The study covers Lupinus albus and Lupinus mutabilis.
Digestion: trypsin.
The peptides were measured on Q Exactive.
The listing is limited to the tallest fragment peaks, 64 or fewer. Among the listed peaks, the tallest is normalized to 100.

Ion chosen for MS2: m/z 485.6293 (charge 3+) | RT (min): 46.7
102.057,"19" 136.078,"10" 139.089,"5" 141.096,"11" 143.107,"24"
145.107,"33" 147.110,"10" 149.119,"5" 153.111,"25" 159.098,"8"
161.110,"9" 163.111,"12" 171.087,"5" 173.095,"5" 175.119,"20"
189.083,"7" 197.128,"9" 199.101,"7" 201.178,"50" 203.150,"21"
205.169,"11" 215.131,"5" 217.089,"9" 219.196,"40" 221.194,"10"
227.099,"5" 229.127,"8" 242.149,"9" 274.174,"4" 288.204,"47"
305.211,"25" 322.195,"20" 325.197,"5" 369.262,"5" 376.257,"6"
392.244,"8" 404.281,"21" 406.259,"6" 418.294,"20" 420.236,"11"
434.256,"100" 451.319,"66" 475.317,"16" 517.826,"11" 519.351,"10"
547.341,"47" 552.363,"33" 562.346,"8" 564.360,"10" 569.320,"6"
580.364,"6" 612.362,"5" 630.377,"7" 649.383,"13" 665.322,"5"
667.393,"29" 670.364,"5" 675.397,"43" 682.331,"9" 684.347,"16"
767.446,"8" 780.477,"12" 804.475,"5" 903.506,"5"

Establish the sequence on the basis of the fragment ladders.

Taking the precursor at m/z 485.6293 with its charge of 3+, we get a neutral mass of 1453.866 Da.

In the y series, reading runs from the C-terminus and begins at water plus a proton (19.018):
y1 451.319: +432.301 = K(+304.21)
y2 552.363: +101.044 = T
y3 667.393: +115.030 = D
y4 780.477: +113.084 = L/I
Spacing between the final y ion and MH+: 674.40 = residues left unassigned

b series, read from the N-terminus, starting from a proton (1.007):
b1 434.256: +433.249 = E with the terminal +304.21
b2 547.341: +113.085 = L/I
b3 675.397: +128.056 = Q
b5 903.506: +228.109 = a gap (could be D + L/I, or E + V, or M + P, in either order)
Taking water and the last b ion from MH+ leaves 533.36 = a gap (could be K(+304.21) + T, in either order)

The spectrum is assigned to (itraq8)-ELQLDTK(itraq8), calculated mass 1453.860 Da. These steps cannot tell L from I.

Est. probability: 0.99
Annotated peaks:
102.057: E immonium
305.211: intact tag
325.197: y3-H2O++
406.259: a1
434.256: b1
451.319: y1
519.351: a2
547.341: b2
552.363: y2
649.383: y3-H2O
667.393: y3
675.397: b3
780.477: y4
903.506: b5